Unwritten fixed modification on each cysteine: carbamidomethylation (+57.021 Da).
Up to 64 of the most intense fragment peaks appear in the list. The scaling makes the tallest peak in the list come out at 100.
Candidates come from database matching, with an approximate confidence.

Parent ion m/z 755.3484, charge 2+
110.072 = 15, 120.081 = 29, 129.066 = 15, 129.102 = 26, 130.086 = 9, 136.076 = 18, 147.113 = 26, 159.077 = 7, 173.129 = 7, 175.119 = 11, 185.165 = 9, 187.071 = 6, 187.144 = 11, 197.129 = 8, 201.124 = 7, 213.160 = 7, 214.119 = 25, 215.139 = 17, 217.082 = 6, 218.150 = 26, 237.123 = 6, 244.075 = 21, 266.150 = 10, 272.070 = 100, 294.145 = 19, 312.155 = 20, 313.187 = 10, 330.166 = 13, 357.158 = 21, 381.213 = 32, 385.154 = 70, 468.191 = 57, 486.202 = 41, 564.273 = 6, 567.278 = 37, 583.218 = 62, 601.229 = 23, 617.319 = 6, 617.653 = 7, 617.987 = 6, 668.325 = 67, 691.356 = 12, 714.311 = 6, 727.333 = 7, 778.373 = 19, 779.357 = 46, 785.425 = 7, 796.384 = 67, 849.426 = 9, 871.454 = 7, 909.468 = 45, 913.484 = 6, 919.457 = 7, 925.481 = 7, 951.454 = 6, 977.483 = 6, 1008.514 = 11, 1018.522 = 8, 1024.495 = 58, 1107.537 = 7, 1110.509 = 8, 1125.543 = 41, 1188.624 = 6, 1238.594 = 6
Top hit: [-17.0265]-QCLTDIQTGEYAK (almost certain)
Mods: cyclisation to pyroglutamate on the N-terminus
Chemical formula: C64H100N16O24S
Monoisotopic mass: 1508.6817 Da
Bonds covered: 10 of 12
Measured neutral mass: 1508.682 Da
What each peak is:
y1	147.113
y2	218.150
y3	381.213
y5	567.278
y6	668.325
y7	796.384
y8	909.468
y9	1024.495
y10	1125.543
b2	272.070
b3	385.154
b4	486.202
b5	601.229
b6	714.311
y1-H2O	129.102
y1-NH3	130.086
y2-NH3	201.124
y7-H2O	778.373
y7-NH3	779.357
y10-H2O	1107.537
b4-H2O	468.191
b5-H2O	583.218
a2	244.075
a3	357.158
int. TG	159.077
int. GE	187.071
int. LT-CO	187.144
int. LT-H2O	197.129
int. LT	215.139
int. TD	217.082
int. LTD-H2O	312.155
int. LTD	330.166
imm(Y)	136.076

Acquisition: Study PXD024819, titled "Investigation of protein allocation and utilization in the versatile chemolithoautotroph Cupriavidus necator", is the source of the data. Biological source: Cupriavidus necator H16. Sample conditions: strain: H16 (DSM 428); genome: GCA_000009285.2; material: whole cells; setting: chemostat steady state; medium: minimal medium, ammonium limitation (fructose carbon source); dilution rate: 0.20 per hour. The enzyme used for digestion was trypsin. Fragmentation by HCD; spectra measured on Q Exactive HF.